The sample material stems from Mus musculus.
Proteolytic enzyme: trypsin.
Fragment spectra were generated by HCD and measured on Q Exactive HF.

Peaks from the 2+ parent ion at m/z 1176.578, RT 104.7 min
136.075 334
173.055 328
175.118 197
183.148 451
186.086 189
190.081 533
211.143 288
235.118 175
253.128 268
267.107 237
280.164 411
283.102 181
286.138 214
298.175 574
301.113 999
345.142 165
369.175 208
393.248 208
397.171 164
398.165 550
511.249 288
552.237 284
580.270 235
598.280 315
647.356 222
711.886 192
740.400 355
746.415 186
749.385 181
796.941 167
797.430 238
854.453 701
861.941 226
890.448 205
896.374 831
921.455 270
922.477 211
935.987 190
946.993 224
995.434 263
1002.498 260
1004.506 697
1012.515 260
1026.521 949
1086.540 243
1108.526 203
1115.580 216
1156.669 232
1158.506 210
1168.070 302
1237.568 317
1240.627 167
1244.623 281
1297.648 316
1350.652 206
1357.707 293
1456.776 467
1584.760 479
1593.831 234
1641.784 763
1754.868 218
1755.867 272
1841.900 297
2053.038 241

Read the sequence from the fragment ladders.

The neutral mass of the precursor (m/z 1176.578, 2+) is 2351.141 Da.

Series: y; read from: C-terminus; start: water plus a proton (19.018):
y2 345.142: +326.124 = maybe Y + Y
y ion 896.374: +551.232 = a stretch of undetermined residues
y ion 995.434: +99.060 = V
y ion 1108.526: +113.092 = L/I
y ion 1237.568: +129.042 = E
y ion 1350.652: +113.084 = L/I
y ion 1584.760: +234.108 = maybe A + Y, or F + S, or H + P; order not shown
y ion 1641.784: +57.024 = G
y ion 1754.868: +113.084 = L/I
y ion 1841.900: +87.032 = S
From: last y ion; to: whole peptide (MH+); difference: 510.25 = a stretch of undetermined residues

Take a proton (1.007) as the start and read the b series from the N-terminus:
b2 173.055: +172.048 = maybe D + G; order not shown
b3 301.113: +128.058 = Q
b4 398.165: +97.052 = P
b5 511.249: +113.084 = L/I
b6 598.280: +87.031 = S
b ion 1002.498: +404.218 = a stretch of undetermined residues
b ion 1115.580: +113.082 = L/I
b ion 1244.623: +129.043 = E
b ion 1357.707: +113.084 = L/I
b ion 1456.776: +99.069 = V
b ion 1593.831: +137.055 = H

From b 1593.831, y 345.142 and the neutral mass: 414.18 = a stretch of undetermined residues

The steps fix {172.048}QPLSLG{234.108}LELVH{414.18}{326.124}, where a mass stands for residues that they leave open. L = Leu or Ile.

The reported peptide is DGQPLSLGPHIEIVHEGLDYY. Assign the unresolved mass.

- DG: calculated 172.048, observed 172.048
- PH: calculated 234.112, observed 234.108
- EGLD: calculated 414.175, observed 414.18
- YY: calculated 326.127, observed 326.124
Its calculated mass is 2351.143 Da, and the precursor gives 2351.141.

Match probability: 0.99
Labelled peaks:
301.113 b3
1026.521 y18++
896.374 y7
1641.784 y14
1004.506 b19++
298.175 PLS internal
398.165 b4
1584.760 y13
1456.776 b14
183.148 PL-CO internal
280.164 PLS-H2O internal
136.075 Y immonium
173.055 b2
1237.568 y10
598.280 b6
1168.070 parent-NH3++
1841.900 y16
1357.707 b13
511.249 b5
211.143 PL internal
1244.623 b12
1755.867 y15 isotope
921.455 y16++
995.434 y8
1002.498 b10
267.107 HE internal
580.270 b6-H2O
1593.831 b15
861.941 b16++
946.993 b18++
1754.868 y15
1115.580 b11
286.138 GLD internal
1350.652 y11
890.448 b17++
1108.526 y9
186.086 GQ internal
283.102 b3-H2O
235.118 PH internal
345.142 y2